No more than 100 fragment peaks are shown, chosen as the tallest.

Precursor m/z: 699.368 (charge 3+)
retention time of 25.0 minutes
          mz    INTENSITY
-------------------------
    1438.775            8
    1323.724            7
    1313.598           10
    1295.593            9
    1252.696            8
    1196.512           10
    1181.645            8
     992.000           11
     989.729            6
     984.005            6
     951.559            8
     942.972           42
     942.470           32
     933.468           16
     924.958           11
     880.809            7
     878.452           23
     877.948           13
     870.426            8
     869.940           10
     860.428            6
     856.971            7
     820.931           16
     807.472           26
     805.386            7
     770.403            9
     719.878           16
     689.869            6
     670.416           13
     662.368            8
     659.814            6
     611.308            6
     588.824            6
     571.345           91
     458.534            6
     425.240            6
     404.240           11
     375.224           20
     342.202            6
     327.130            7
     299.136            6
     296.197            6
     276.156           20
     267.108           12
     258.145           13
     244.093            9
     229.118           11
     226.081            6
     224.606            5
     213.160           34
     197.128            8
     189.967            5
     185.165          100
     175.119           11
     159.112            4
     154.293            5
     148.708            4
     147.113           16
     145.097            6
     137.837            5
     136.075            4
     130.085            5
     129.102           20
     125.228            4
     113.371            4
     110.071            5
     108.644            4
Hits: unassigned
Observed mass: 2095.082 Da

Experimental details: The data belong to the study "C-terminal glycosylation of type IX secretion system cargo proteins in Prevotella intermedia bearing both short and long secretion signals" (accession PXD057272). The material is from Prevotella intermedia ATCC 25611 = DSM 20706. Conditions of this sample: strain: ATCC 25611; medium: brain-heart infusion and tryptic soy broth with hemin, vitamin K and cysteine; time: 24 h growth. Proteins were proteolysed with trypsin. These spectra were measured on Orbitrap Fusion Lumos.